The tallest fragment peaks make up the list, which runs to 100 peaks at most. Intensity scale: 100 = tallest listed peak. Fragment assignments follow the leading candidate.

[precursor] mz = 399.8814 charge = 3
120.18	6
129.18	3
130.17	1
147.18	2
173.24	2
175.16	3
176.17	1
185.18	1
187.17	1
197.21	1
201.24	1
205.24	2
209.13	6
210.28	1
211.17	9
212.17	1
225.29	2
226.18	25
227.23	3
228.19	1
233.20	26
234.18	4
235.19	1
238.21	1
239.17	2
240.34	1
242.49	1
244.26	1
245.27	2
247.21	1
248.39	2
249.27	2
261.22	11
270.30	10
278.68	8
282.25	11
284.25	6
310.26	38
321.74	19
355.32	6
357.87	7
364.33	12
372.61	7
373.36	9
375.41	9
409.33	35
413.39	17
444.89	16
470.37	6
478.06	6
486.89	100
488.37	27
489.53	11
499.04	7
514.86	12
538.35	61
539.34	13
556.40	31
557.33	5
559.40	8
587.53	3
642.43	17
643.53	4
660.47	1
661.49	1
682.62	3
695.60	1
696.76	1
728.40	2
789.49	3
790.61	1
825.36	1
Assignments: 310.26 y2 | 409.33 y3 | 556.40 y4 | 278.68 y4 2+ | 728.40 y5 | 413.39 y6 2+ | 486.89 y7 2+ | 226.18 b2 | 373.36 b3 | 470.37 b4 | 642.43 b5 | 321.74 b5 2+ | 789.49 b6 | 444.89 b7 2+ | 129.18 y1-H2O | 209.13 b2-NH3 | 355.32 b3-H2O | 120.18 imm F | 557.33 y4 M+1 | 643.53 b5 M+1 | 790.61 b6 M+1
Candidates:
1. KPFPD(+57.02)FVYK, 90%
Monoisotopic mass: 1196.6230 Da
Precursor mass error: -0.5 ppm
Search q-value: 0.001
Protein's organism: Homo sapiens
Precursor neutral mass: 1196.622 Da

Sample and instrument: The sample originates from Homo sapiens. Sample conditions: strain: MDA-MB-231; material: cells; extract: avidin pulldown of biotinylated proteins. Protease: trypsin. Measured on LTQ Orbitrap Velos. Fragment masses are of low resolution, good to about 0.5 m/z.